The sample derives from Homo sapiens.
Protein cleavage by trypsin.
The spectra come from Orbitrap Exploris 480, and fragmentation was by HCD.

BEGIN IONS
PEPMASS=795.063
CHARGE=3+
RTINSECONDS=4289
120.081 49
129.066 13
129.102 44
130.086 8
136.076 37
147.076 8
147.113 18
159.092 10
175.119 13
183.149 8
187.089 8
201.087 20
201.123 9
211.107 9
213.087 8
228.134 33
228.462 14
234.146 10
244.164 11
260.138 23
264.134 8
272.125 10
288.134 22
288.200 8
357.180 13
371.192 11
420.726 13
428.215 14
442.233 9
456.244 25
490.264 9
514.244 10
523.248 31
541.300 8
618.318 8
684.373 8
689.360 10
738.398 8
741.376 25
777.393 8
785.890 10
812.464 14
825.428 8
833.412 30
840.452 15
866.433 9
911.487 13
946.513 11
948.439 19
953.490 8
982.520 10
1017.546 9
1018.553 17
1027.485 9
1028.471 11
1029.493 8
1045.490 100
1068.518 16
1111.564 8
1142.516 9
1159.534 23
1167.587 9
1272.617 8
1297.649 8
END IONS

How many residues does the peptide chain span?
It contains 23 residues.

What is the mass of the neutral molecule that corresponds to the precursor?
The expression (m/z − 1.00728) × 3 evaluates to 2382.167 Da.

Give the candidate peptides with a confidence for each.
VQEAIAEVAAELNPDGSAQQQSK [99%]

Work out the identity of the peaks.
129.102	y1-H2O
130.086	y1-NH3
147.113	y1
201.087	internal EA
211.107	b2-NH3
213.087	internal PD
228.134	b2
234.146	y2
272.125	internal AAE
357.180	b3
371.192	internal AEVA
428.215	b4
442.233	internal QEAI
490.264	y4
514.244	y10-H2O^2+
523.248	y10^2+
541.300	b5
618.318	y5
689.360	y6
741.376	b7
833.412	y8
840.452	b8
911.487	b9
948.439	y9
982.520	b10
1027.485	y10-H2O
1028.471	y10-NH3
1045.490	y10
1111.564	b11
1142.516	y11-NH3
1159.534	y11
1272.617	y12

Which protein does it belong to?
Glycerol-3-phosphate acyltransferase 1, mitochondrial (GPAM, Q9HCL2), residues 139 to 161.